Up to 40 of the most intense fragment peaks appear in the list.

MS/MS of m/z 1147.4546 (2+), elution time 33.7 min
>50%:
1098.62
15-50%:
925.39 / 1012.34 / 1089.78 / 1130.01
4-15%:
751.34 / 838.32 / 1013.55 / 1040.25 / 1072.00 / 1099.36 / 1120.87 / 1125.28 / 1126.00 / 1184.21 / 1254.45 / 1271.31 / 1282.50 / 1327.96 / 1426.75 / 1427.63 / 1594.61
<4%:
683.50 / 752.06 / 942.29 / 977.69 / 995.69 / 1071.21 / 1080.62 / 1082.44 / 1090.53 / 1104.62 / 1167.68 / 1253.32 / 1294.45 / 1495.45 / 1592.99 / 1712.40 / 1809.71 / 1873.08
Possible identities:
1) IQQDS[+79.9663]ESGDELSSSSTEQMR [50%]
2) IQQDSES[+79.9663]GDELSSSSTEQMR [50%]
The doubt is over which residue is modified.
Protein: Rho GTPase-activating protein 12 (Arhgap12, Q8C0D4)
Location: 207-226
Species: Mus musculus
Measured neutral mass: 2292.895 Da
Marked peaks (best match): 683.50 b6-H3PO4, 751.34 y6, 838.32 y7, 925.39 y8 or b8, 942.29 b9-H3PO4, 1012.34 y9 or a9, 1040.25 b9, 1098.62 prec-H3PO4 2+, 1184.21 b11-H3PO4, 1282.50 b11, 1426.75 y13, 1427.63 y13 M+1, 1809.71 y16

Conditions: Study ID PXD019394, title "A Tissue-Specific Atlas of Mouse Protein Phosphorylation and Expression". The biological source of the sample is Mus musculus. Recorded for this sample: run type: fraction series; material: testis; extract: phosphopeptides, SCX-IMAC enrichment; fraction: 4. Digestion: trypsin. Which instrument and fragmentation? LTQ Orbitrap and CID. Fragment tolerance: 0.5 m/z.